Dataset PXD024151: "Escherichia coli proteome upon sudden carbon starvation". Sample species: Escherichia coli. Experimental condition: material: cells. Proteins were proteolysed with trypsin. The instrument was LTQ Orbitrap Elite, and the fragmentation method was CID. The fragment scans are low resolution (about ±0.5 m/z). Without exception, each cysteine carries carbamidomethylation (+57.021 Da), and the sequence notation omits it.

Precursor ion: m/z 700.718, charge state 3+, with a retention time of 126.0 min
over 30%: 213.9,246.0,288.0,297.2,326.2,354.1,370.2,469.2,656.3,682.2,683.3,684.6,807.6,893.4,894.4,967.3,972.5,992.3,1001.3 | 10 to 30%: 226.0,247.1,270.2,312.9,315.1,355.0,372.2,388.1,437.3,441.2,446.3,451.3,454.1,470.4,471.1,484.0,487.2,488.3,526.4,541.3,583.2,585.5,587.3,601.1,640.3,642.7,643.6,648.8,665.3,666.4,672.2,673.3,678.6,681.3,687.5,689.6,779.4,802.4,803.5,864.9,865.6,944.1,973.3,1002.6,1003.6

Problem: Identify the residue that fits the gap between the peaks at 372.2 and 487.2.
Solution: Difference 115.0, in line with aspartate (D) (residue mass 115.0).

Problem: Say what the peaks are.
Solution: 446.3 [y4]; 687.5 [y6]; 802.4 [y7]; 1002.6 [y9]; 779.4 [y15++]; 807.6 [y16++]; 864.9 [y17++]; 893.4 [y18++]; 944.1 [y19++]; 972.5 [y20++]; 648.8 [y20+++]; 1001.3 [y21++]; 213.9 [b3]; 315.1 [b4]; 372.2 [b5]; 487.2 [b6]; 601.1 [b8]; 469.2 [b6-H2O]; 583.2 [b8-H2O]; 470.4 [b6-H2O isotope]; 1003.6 [y9 isotope]

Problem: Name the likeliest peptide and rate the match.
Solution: VGGTGDGGIDGVISLDKLGLEK
Certainty: 99%

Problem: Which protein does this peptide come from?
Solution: Type IV methyl-directed restriction enzyme EcoKMrr (mrr, P24202), residues 194 to 215.

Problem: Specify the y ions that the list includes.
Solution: y4, y6, y7, y9, y15, y16, y17, y18, y19, y20 and y21.

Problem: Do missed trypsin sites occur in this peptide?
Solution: 1, on the C-terminal side of K17.

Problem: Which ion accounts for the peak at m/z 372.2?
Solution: m/z 372.2 is identified as b5, representing the first 5 residues (VGGTG), charge 1+.